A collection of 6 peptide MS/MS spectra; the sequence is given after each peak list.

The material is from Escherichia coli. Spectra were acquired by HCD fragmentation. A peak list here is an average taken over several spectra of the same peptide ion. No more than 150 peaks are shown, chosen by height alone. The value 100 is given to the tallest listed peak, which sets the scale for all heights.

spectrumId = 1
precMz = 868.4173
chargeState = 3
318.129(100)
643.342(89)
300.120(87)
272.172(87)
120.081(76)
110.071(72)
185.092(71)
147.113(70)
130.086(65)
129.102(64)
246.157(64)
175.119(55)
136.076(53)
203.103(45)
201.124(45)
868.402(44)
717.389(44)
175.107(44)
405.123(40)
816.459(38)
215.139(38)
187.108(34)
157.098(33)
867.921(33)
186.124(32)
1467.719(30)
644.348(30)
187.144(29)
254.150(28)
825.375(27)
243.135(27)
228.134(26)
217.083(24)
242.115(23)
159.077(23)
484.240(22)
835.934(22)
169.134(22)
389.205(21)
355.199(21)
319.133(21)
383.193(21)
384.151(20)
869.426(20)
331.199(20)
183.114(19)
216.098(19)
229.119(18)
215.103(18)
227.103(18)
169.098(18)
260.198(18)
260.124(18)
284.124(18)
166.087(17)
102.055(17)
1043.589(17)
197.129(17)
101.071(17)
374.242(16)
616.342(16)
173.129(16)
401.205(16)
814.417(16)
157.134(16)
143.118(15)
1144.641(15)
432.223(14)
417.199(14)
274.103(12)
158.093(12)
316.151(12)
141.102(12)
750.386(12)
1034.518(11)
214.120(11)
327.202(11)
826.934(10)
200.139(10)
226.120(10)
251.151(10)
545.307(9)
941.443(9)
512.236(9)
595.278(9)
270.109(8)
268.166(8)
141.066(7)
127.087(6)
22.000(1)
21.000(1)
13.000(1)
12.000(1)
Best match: DGKPAVC[Carbamidomethyl]MAC[Carbamidomethyl]SGPGATNLVTAIADAR
Estimated confidence: 90%
Fragment matches: y1-NH3 158.093, y1 175.119, b5-H2O²⁺ 226.120, y2 246.157, b3-NH3 284.124, y4 432.223, y5 545.307, y6 616.342, y7 717.389, y8 816.459, y10 1043.589, y11 1144.641

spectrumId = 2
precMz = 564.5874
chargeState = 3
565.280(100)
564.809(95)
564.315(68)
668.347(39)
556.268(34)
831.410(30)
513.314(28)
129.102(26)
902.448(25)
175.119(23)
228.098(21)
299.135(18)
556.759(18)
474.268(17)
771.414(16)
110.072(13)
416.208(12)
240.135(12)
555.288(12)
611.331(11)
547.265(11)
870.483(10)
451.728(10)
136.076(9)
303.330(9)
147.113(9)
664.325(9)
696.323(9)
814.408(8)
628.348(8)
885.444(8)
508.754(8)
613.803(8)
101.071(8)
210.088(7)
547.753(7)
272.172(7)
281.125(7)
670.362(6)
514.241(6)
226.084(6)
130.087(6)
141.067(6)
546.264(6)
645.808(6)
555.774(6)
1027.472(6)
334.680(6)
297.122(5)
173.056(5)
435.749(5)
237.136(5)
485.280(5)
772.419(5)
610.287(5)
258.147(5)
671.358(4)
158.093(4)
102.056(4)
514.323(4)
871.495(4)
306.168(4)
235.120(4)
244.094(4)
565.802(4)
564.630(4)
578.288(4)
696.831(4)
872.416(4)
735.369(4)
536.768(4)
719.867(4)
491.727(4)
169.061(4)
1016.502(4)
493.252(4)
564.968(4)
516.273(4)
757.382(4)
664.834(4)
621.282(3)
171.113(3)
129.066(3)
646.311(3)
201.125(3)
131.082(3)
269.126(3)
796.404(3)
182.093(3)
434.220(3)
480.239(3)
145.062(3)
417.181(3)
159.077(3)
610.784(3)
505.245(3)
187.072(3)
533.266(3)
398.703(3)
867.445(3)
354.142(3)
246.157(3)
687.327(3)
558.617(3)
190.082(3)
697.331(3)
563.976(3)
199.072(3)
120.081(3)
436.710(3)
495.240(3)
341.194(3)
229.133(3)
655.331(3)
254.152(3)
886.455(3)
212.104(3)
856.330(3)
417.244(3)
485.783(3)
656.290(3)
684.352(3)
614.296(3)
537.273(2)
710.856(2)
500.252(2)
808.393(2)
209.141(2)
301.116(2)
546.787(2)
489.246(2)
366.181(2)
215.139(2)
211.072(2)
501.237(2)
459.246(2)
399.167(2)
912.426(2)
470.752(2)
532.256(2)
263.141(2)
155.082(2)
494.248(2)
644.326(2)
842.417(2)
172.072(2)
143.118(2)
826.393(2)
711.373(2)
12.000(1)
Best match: DGQTAM[Oxidation]SIHVM[Oxidation]QGER
Estimated confidence: 90%
Fragment matches: imm(Q) 101.071, imm(E) 102.056, imm(H) 110.072, a2 145.062, y1-NH3 158.093, b2 173.056, y1 175.119, b3 301.116, y7²⁺ 436.710, y4 489.246, y8²⁺ 493.252, y9²⁺ 536.768, y9²⁺+i 537.273, y10-CH4SO²⁺ 578.288, y10²⁺ 610.287, y10²⁺+i 610.784, y11-CH4SO²⁺ 613.803, y11-CH4SO²⁺+i 614.296, y11²⁺ 645.808, y11²⁺+i 646.311, y12-CH4SO²⁺ 664.325, y12-CH4SO²⁺+i 664.834, y6-CH4SO 671.358, y12-H2O²⁺ 687.327, y12²⁺ 696.323, y12²⁺+i 696.831, y12²⁺+2i 697.331, y6 735.369, y7 872.416

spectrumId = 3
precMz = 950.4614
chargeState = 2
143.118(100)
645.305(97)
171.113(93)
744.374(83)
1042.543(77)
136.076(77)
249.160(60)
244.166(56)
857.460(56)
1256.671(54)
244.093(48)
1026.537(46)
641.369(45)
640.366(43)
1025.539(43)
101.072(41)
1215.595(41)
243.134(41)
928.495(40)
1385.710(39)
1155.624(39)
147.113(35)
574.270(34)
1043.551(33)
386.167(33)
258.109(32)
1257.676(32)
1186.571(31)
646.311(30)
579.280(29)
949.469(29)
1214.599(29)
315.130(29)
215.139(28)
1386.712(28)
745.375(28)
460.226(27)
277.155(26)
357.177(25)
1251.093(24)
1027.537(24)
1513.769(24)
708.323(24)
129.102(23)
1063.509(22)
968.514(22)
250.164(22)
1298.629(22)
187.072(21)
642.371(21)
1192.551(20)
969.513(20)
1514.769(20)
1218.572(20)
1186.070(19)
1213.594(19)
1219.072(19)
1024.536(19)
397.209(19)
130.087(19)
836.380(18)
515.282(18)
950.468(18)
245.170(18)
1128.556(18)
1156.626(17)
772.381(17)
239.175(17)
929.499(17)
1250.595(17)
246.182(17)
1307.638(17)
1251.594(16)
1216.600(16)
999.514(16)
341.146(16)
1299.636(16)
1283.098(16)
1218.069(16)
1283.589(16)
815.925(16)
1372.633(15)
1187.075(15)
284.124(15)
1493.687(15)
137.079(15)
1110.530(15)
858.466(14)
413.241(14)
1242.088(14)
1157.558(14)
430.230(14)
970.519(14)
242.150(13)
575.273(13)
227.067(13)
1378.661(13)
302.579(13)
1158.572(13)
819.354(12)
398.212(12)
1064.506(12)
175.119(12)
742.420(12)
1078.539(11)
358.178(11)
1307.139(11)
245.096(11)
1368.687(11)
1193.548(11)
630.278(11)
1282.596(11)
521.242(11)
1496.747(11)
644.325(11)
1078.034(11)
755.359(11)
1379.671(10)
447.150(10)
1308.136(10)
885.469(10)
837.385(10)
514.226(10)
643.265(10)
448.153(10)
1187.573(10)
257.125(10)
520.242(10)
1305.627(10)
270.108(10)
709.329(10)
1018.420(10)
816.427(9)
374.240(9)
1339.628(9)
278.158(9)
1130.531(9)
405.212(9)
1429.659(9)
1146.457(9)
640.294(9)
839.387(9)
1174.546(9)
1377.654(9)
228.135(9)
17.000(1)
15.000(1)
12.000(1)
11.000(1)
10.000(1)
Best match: DAAGAQ[Deamidated]ETLNAIVANGGNGR
Estimated confidence: 95%
Fragment matches: y1 175.119, b2 187.072, b3 258.109, b4 315.130, a5 358.178, b5 386.167, y5 460.226, y6 574.270, y6+i 575.273, y7 645.305, y7+i 646.311, y8 744.374, y8+i 745.375, y9 857.460, y9+i 858.466, y10 928.495, y10+i 929.499, precursor²⁺ 950.468, y11 1042.543, y11+i 1043.551, y12 1155.624, y12+i 1156.626, y13 1256.671, y13+i 1257.676, y14-NH3 1368.687, y14 1385.710, y14+i 1386.712, y15-H2O 1496.747

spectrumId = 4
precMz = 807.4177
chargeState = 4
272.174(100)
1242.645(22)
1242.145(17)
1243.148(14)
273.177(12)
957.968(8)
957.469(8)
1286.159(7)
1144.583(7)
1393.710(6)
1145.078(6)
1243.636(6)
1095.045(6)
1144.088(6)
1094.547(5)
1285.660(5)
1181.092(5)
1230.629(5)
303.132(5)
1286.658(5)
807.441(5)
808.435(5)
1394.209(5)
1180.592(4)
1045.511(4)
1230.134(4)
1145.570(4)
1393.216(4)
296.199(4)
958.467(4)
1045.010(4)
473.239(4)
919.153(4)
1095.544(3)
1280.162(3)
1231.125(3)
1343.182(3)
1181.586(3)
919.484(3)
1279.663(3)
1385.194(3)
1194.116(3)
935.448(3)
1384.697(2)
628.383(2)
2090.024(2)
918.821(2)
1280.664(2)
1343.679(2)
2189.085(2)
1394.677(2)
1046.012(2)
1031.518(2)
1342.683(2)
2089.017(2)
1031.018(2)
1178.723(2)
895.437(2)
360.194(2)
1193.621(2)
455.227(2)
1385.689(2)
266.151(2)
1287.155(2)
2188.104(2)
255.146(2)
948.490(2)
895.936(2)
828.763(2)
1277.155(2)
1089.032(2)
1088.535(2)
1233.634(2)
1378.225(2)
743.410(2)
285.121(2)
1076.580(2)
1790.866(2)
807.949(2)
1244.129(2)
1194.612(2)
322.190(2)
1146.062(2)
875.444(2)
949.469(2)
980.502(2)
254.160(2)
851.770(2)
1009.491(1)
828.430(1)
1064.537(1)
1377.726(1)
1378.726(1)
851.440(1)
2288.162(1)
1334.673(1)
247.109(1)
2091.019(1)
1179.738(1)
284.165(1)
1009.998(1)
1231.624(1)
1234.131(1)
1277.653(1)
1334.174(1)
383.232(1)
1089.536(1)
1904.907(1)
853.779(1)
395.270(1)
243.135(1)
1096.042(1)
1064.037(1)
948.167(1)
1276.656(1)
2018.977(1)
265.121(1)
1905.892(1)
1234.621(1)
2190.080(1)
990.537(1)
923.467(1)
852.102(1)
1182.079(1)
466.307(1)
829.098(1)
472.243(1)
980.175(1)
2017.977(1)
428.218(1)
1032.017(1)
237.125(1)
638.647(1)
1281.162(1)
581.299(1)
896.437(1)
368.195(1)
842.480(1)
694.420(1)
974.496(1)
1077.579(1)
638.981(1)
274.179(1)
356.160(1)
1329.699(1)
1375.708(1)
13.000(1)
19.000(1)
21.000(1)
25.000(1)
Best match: AVTNSPVVVALDYHNRDDALSFVDKIDPR
Estimated confidence: 90%
Fragment matches: y2-H2O 254.160, y2-NH3 255.146, SPV-H2O internal 266.151, y2 272.174, y2+i 273.177, y2+2i 274.179, SPV internal 284.165, TNS-H2O internal 285.121, PVV internal 296.199, TNS internal 303.132, b4-H2O 368.195, SPVV internal 383.232, PVVV internal 395.270, b5-H2O 455.227, PVVVA internal 466.307, DKID internal 472.243, b5 473.239, y5 628.383, y6 743.410, y7 842.480, y24³⁺ 918.821, y24³⁺+i 919.153, y24³⁺+2i 919.484, y17²⁺ 1031.018, y17²⁺+i 1031.518, y17²⁺+2i 1032.017, y9 1076.580, y9+i 1077.579, y18²⁺ 1088.535, y18²⁺+i 1089.032, y18²⁺+2i 1089.536, y20²⁺ 1180.592, y20²⁺+i 1181.092, y20²⁺+2i 1181.586, y20²⁺+3i 1182.079, y21²⁺ 1230.134, y21²⁺+i 1230.629, y21²⁺+2i 1231.125, y21²⁺+3i 1231.624, b23-H2O²⁺ 1233.634, b23-H2O²⁺+i 1234.131, b23-H2O²⁺+2i 1234.621, y22²⁺ 1279.663, y22²⁺+i 1280.162, y22²⁺+2i 1280.664, y22²⁺+3i 1281.162, y24²⁺ 1377.726, y24²⁺+i 1378.225, y24²⁺+2i 1378.726

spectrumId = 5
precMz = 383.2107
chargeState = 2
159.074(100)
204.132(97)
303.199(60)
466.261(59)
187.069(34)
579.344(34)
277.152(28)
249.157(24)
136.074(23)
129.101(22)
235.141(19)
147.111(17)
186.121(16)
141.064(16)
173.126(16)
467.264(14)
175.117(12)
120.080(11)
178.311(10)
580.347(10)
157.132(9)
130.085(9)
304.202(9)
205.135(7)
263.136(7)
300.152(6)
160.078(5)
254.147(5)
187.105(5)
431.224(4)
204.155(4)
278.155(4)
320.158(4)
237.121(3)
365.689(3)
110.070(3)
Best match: DALYVGK
Estimated confidence: 99%
Fragment matches: y1-H2O 129.101, y1-NH3 130.085, imm(Y) 136.074, y1 147.111, a2 159.074, a2+i 160.078, y2-H2O 186.121, b2 187.069, y2-NH3 187.105, y2 204.132, y2+i 205.135, YV-CO internal 235.141, LY-CO internal 249.157, YV internal 263.136, LY internal 277.152, LY internal+i 278.155, b3 300.152, y3 303.199, y3+i 304.202, YVG internal 320.158, y4 466.261, y4+i 467.264, y5 579.344, y5+i 580.347

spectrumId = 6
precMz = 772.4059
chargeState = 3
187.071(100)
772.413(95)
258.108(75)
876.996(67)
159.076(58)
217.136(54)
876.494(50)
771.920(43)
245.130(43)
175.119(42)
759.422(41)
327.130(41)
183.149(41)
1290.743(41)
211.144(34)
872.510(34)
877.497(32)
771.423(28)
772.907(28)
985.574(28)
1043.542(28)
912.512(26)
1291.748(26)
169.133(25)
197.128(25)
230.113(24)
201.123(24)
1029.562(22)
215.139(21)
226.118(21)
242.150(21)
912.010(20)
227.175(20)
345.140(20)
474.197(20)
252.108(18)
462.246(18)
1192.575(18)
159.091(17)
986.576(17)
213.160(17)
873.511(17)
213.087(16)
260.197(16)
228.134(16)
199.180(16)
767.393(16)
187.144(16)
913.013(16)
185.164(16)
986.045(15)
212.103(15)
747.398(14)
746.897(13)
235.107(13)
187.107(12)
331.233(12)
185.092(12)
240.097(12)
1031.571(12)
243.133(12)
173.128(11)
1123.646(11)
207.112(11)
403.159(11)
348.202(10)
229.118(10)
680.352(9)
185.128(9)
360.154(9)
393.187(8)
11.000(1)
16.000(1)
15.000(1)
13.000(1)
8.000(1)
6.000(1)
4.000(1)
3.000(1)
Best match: DAASFAPLHN[Deamidated]PAHLIGIEEALK
Estimated confidence: 99%
Fragment matches: a2 159.076, PL-CO internal 183.149, N[Deamidated]P-CO internal 185.092, AL internal 185.128, b2 187.071, LI-CO internal 199.180, SF-CO internal 207.112, PL internal 211.144, N[Deamidated]P internal 213.087, IE-CO internal 215.139, LI internal 227.175, a3 230.113, SF internal 235.107, b3-H2O 240.097, IE internal 243.133, b3 258.108, y2 260.197, b4-H2O 327.130, y3 331.233, b4 345.140, PLH internal 348.202, b5-H2O 474.197, y7 759.422, precursor³⁺ 772.413, y8 872.510, y8+i 873.511, y16²⁺ 876.996, y16²⁺+i 877.497, y17²⁺ 912.512, y17²⁺+i 913.013, y18²⁺ 986.045, y19²⁺ 1029.562, y12 1290.743, y12+i 1291.748